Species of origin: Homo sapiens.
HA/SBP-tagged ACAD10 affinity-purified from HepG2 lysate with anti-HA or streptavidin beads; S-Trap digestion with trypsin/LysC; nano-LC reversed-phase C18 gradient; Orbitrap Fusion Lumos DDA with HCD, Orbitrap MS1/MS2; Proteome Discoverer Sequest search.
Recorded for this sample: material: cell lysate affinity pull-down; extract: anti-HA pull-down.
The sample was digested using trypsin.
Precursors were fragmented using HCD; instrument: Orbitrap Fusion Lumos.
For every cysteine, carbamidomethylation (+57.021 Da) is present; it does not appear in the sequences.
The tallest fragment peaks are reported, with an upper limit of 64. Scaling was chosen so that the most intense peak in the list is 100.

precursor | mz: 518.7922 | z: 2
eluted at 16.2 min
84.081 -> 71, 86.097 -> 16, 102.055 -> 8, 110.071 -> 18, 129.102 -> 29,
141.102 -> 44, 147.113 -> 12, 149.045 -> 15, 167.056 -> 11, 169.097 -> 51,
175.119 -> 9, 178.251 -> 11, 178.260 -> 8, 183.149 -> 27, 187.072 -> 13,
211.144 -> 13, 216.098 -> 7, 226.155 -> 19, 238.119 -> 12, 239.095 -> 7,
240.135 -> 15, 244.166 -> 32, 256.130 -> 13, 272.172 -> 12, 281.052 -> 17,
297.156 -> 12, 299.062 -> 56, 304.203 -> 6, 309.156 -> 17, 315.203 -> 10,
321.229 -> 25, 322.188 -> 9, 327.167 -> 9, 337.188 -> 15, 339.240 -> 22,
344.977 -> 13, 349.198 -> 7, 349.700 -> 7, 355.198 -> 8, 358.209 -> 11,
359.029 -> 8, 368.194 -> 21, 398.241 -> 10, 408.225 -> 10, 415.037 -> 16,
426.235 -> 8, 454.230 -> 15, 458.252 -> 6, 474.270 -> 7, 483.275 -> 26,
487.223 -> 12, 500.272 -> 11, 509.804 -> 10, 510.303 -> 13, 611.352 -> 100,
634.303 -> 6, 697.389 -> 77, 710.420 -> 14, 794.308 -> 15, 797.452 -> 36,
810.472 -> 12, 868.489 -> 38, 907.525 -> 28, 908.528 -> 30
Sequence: APASVPAQAPK
Chance of being right: 99%
Mods: none
Molecular formula: C46H77N13O14
Monoisotopic mass: 1035.5713 Da
Precursor error: -1.4 ppm
Intensity explained: 50%
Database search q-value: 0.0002
Protein: Large ribosomal subunit protein eL29 (RPL29, P47914)
Residues: 139-149
Protein's organism: Homo sapiens
Observed mass: 1035.570 Da
Peak annotations: 84.08 (imm(K-NH3)) | 129.10 (y1-H2O) | 141.10 (a2) | 147.11 (y1) | 169.10 (b2) | 226.16 (y2-H2O) | 238.12 (PAS-H2O internal) | 240.14 (b3) | 244.17 (y2) | 256.13 (PAS internal) | 297.16 (PAQ internal) | 309.16 (b4-H2O) | 315.20 (y3) | 327.17 (b4) | 355.20 (PASV internal) | 368.19 (PAQA internal) | 398.24 (a5) | 408.23 (b5-H2O) | 426.24 (b5) | 474.27 (y10-H2O^2) | 483.28 (y10^2) | 611.35 (y6) | 710.42 (y7) | 797.45 (y8) | 868.49 (y9)